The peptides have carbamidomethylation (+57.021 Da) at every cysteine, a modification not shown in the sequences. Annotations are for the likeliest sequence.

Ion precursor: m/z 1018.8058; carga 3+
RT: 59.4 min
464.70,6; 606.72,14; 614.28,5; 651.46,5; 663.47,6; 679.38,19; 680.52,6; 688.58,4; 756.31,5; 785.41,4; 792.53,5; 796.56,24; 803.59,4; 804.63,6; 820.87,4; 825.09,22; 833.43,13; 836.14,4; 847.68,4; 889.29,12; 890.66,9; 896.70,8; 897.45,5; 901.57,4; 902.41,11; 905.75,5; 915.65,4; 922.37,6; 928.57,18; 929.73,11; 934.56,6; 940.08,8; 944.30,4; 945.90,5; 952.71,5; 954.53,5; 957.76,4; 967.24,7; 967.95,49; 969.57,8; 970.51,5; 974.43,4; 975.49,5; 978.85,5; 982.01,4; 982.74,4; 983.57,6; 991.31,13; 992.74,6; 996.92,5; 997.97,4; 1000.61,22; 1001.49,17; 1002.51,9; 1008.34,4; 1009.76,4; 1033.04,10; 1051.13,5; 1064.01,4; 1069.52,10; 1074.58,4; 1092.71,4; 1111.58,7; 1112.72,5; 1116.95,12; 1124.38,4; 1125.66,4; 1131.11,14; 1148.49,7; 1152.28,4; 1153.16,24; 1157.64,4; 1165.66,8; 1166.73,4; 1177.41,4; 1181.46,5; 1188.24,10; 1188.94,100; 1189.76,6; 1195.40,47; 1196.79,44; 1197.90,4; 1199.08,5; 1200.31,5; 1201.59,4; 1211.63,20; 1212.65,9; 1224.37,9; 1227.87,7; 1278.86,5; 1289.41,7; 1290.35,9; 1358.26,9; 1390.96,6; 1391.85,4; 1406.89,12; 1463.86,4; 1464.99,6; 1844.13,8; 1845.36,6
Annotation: y25++ 1196.79, y17++ 796.56, y18++ 825.09, y13 1211.63, y10 928.57, y24-H2O++ 1131.11, y13++ 606.72, b10 833.43, y21++ 991.31, b15 1406.89, y19++ 889.29, y10 M+1 929.73, y13 M+1 1212.65, b20 1844.13, b8 663.47, y6 614.28, b14 1278.86, b16 1463.86, b23++ 1064.01, b12 1074.58
Proposed peptide: GLPGPP[Oxidation]GAP[Oxidation]GP[Oxidation]QGFQGPPGEPGEP[Oxidation]GGSGPMGPR (prob. 20%); else GLP[Oxidation]GPP[Oxidation]GAPGP[Oxidation]QGFQGPPGEPGEP[Oxidation]GGSGPMGPR (prob. 15%); else something else (prob. 65%)
Measured neutral mass: 3053.396 Da

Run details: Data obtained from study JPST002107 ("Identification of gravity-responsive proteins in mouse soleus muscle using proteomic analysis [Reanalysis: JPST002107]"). The sample comes from Mus musculus. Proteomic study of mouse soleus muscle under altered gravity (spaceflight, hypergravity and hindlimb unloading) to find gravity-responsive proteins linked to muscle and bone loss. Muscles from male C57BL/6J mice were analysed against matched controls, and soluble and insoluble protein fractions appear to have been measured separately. Digest: trypsin. Recorded on LTQ Orbitrap Elite. Fragments were measured at unit resolution, so match them within 0.5 m/z.